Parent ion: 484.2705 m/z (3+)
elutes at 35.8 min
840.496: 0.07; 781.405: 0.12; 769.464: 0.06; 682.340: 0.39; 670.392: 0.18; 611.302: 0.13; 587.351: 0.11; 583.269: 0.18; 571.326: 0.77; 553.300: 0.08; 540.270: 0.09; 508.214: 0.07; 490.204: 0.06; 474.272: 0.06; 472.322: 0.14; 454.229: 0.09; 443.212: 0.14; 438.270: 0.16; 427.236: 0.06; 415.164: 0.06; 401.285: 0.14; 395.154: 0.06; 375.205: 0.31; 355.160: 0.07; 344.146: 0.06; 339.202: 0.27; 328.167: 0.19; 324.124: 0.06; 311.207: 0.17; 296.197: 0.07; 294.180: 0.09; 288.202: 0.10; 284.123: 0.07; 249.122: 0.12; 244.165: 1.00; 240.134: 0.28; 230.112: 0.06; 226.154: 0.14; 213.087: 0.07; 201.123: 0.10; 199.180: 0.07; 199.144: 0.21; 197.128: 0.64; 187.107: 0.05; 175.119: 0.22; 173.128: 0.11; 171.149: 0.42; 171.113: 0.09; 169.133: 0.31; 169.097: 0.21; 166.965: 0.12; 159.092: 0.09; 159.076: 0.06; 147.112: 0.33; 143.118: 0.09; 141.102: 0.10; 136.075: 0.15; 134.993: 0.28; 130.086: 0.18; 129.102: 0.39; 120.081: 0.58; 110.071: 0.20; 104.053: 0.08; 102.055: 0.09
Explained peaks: y1 +K (147.11), y2 +P (244.17), y3 +M (375.21), y4 +V (474.27), y5 +P (571.33), y6 +V (670.39), y7 +V (769.46), y8 +A (840.50), b2 +VV (199.14), b4 +ED (443.21), b5 +P (540.27), b6 +A (611.30), b7 +A (682.34), b8 +V (781.41), y1-H2O (129.10), y1-NH3 (130.09), y2-H2O (226.15), y11-H2O++ (553.30), a2 (171.15), PAA internal (240.13), DPA internal (284.12), VVP internal (296.20), PVM internal (328.17), PAAV internal (339.20), VED internal (344.15), DPAA internal (355.16), VPVM internal (427.24), PAAVV internal (438.27), immonium E (102.06), immonium M (104.05)
Candidate sequences:
#1 VVEDPAAVVPVMPK 99%
Theoretical neutral mass: 1449.7901 Da
Error: -0.3 ppm
Share of listed intensity explained: 56%
Bond coverage: 11 of 13
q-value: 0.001
Source protein: ABC transporter domain-containing protein (PCOR1329_LOCUS3579, A0ABN9PKM0)
Location: 30-43
Stretches of unproven order: E3-D4

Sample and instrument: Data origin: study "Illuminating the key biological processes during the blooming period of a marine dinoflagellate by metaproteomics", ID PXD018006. The biological source of the sample is Prorocentrum donghaiense. Sample conditions: material: cells (field phytoplankton); setting: coastal sea, dinoflagellate bloom area; extract: tryptic peptides, high-pH reversed-phase fraction. Protein digestion was performed with trypsin. Instrument used: Q Exactive HF. Fragmentation used: HCD.